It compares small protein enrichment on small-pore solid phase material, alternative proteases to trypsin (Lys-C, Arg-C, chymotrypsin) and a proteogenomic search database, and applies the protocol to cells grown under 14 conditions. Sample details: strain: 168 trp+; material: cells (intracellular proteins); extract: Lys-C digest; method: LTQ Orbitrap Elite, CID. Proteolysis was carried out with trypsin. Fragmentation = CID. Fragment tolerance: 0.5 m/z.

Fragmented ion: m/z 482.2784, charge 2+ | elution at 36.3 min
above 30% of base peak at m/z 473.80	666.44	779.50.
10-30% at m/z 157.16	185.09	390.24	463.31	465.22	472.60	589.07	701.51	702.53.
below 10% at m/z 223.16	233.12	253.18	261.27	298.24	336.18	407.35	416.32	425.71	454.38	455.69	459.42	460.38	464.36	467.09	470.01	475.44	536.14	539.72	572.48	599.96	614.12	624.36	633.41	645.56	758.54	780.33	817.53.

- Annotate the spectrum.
  157.16  a2+
185.09  b2+
298.24  b3+
390.24  y7++
633.41  b6+
666.44  y6+
779.50  y7+
780.33  y7+ isotope
817.53  b8+

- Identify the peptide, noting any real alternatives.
  AILGDYLAK
Confidence: secure

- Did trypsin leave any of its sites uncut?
  The peptide contains none.

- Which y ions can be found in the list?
  y6 and y7.